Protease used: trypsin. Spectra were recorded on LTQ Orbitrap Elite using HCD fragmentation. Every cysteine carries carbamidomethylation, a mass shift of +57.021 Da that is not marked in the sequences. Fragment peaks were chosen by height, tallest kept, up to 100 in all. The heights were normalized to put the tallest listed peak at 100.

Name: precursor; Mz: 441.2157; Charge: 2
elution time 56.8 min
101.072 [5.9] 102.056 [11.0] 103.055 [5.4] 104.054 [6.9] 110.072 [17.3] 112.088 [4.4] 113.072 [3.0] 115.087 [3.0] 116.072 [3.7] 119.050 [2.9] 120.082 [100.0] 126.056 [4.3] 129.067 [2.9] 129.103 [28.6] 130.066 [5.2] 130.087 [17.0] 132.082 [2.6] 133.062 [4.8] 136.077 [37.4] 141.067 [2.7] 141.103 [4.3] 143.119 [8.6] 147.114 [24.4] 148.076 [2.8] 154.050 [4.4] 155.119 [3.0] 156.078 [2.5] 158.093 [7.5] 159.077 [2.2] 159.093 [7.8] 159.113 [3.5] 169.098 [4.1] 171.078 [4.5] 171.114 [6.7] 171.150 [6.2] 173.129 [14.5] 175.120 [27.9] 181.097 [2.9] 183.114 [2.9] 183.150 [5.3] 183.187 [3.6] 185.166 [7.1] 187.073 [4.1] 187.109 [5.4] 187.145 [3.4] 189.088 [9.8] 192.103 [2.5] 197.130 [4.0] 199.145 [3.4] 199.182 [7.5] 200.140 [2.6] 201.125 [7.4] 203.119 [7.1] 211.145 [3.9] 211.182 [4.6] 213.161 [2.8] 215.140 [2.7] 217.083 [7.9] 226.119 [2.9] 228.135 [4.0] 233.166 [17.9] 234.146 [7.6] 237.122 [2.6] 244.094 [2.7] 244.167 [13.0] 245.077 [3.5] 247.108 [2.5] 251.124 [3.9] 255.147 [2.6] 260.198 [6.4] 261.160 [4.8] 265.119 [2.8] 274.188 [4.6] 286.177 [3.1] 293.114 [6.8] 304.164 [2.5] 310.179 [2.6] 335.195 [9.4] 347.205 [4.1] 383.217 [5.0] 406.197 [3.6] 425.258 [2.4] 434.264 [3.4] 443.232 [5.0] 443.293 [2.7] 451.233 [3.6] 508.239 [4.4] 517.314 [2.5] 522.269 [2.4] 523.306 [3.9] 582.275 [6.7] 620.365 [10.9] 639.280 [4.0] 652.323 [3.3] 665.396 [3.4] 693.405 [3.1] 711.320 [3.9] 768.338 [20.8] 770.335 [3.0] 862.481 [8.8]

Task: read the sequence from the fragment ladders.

The precursor appears at m/z 441.2157 with charge 2+; its neutral mass is 880.417 Da.

y ladder (C-terminus first), start = water + proton (19.018):
y1 175.120: +156.102 = R
y2 304.164: +129.044 = E
y3 451.233: +147.069 = F
y4 582.275: +131.042 = M
y5 711.320: +129.045 = E
y6 768.338: +57.018 = G
Intact peptide (MH+) less the final y ion: 113.09 = L/I

Result: IGEMFER, 880.411 Da (calculated). The mass differences alone cannot distinguish L from I.

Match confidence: 99%
Marked peaks:
- y1, 175.12
- y2, 304.16
- y3, 451.23
- y4, 582.28
- y5, 711.32
- y6, 768.34
- b2, 171.11
- y1-17, 158.09
- a2, 143.12
- imm. E, 102.06
- imm. M, 104.05
- imm. R-17, 112.09
- imm. F, 120.08